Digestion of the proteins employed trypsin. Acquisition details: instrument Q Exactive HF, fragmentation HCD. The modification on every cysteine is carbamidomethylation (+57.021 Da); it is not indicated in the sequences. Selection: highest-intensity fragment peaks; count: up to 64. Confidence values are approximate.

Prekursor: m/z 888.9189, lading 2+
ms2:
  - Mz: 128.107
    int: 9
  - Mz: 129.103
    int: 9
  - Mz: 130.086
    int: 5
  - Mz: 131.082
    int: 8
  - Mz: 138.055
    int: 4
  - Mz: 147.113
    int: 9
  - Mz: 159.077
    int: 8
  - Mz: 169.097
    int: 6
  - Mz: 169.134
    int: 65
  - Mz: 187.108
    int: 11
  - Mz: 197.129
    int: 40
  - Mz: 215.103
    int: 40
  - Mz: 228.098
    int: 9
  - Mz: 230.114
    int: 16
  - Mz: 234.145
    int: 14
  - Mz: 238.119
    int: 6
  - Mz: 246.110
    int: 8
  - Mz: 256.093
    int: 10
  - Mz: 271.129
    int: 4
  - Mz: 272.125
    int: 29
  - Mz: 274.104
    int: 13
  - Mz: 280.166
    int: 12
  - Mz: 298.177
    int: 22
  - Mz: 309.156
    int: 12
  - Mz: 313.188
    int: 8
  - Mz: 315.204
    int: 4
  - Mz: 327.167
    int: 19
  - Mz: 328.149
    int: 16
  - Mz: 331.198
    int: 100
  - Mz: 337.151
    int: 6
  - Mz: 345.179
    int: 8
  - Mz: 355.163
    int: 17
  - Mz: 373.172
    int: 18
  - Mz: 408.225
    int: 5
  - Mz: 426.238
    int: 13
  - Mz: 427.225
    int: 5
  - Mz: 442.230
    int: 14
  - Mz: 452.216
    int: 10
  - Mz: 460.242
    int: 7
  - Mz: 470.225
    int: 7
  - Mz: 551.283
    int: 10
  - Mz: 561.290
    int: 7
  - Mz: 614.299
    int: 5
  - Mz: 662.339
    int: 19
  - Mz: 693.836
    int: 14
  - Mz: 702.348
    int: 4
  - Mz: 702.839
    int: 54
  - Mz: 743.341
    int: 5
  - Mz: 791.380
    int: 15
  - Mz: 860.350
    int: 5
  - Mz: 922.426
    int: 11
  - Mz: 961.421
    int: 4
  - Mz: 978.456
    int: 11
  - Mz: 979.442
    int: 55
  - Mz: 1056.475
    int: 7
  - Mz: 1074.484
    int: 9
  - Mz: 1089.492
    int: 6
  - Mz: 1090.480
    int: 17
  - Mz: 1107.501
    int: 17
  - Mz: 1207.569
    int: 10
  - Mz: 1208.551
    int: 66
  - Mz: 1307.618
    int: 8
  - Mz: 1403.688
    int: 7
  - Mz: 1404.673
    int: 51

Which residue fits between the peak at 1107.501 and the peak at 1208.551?
The separation is 101.050, consistent with threonine (T) at residue mass 101.048.

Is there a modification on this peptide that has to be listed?
Yes, this peptide has deamidation on Q14.

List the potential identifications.
* VDGTPVTQGMETTQ[Deamidated]PSK (prob. 99%)

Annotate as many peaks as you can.
129.103 y1-H2O, 130.086 y1-NH3, 131.082 GT-CO internal, 147.113 y1, 159.077 GT internal, 169.134 PV-CO internal, 187.108 a2, 197.129 PV internal, 215.103 b2, 230.114 TQ internal, 234.145 y2, 256.093 DGT-H2O internal, 272.125 b3, 274.104 DGT internal, 280.166 TPV-H2O internal, 298.177 TPV internal, 313.188 y3-H2O, 328.149 TQ[Deamidated]P internal, 331.198 y3, 345.179 a4, 355.163 b4-H2O, 373.172 b4, 426.238 PVTQ internal, 442.230 y4-H2O, 452.216 b5-H2O, 460.242 y4, 470.225 b5, 551.283 b6-H2O, 561.290 y5, 614.299 PVTQGM internal, 662.339 y6, 693.836 y13-H2O++, 702.839 y13++, 791.380 y7, 922.426 y8, 979.442 y9, 1089.492 y10-H2O, 1090.480 y10-NH3, 1107.501 y10, 1208.551 y11, 1307.618 y12, 1404.673 y13

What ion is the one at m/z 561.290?
The peak at m/z 561.290 belongs to y5, i.e. the last 5 residues (TQPSK), charge 1+.

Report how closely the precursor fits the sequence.
The calculated m/z comes out at 888.9196, for an error of -0.8 ppm.

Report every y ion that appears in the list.
y1, y2, y3, y4, y5, y6, y7, y8, y9, y10, y11, y12 and y13.

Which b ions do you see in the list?
b2, b3, b4 and b5.